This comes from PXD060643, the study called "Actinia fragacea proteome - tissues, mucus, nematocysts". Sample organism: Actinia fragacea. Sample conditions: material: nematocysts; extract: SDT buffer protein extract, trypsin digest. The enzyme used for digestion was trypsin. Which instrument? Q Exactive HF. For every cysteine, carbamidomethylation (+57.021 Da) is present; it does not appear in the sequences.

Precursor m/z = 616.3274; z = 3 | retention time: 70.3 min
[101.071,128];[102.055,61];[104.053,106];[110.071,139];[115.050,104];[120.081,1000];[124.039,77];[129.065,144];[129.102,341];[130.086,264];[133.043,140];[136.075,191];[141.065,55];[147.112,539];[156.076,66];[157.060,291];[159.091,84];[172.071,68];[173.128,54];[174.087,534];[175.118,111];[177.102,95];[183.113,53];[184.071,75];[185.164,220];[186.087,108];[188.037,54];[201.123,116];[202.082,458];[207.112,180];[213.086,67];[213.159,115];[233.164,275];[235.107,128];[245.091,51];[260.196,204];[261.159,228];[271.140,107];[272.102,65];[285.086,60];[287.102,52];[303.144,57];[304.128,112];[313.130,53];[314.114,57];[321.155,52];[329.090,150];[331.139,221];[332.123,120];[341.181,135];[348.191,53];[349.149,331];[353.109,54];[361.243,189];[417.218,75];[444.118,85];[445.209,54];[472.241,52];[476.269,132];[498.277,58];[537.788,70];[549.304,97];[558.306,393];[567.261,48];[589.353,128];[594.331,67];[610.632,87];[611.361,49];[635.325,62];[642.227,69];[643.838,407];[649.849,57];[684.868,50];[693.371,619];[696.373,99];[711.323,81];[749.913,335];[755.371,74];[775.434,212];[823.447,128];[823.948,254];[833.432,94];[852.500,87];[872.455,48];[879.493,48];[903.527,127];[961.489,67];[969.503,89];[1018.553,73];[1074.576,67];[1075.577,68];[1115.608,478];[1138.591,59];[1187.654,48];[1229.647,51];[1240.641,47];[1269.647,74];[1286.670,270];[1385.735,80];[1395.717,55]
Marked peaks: y1 = 147.112 | y2 = 260.196 | y3 = 361.243 | y4 = 476.269 | y5 = 589.353 | y6 = 775.434 | y7 = 903.527 | y8 = 1018.553 | y9 = 1115.608 | y9 2+ = 558.306 | y10 = 1229.647 | y11 = 1286.670 | y11 2+ = 643.838 | y12 = 1385.735 | y12 2+ = 693.371 | y13 2+ = 749.913 | y14 2+ = 823.447 | b2 = 202.082 | b3 = 349.149 | y1-H2O = 129.102 | y1-NH3 = 130.086 | y9-H2O 2+ = 549.304 | y11-NH3 = 1269.647 | y11-NH3 2+ = 635.325 | b2-H2O = 184.071 | b3-H2O = 331.139 | b3-NH3 = 332.123 | b4-NH3 = 445.209 | a2 = 174.087 | a3 = 321.155 | internal-GN = 172.071 | internal-LV-CO = 185.164 | internal-SF-CO = 207.112 | internal-PD = 213.086 | internal-LV = 213.159 | internal-FL-CO = 233.164 | internal-SF = 235.107 | internal-FL = 261.159 | internal-VGN = 271.140 | internal-PDK = 341.181 | internal-SFL = 348.191 | internal-PDKWLD = 755.371 | imm(F) = 120.081 | imm(W) = 159.091
Call: NSFLVGNPDKWLDTLK
How sure: very high, 99%
Lower-ranked matches: none
Chemical formula: C85H131N21O25 | Theoretical neutral mass: 1845.9625 Da | Mass error: -1.2 ppm | Explained intensity: 67% | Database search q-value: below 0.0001 | Protein: Uncharacterized protein LOC116290833 (LOC116290833, A0A6P8HMD4) | Protein positions: 747-762 | Neutral mass: 1845.960 Da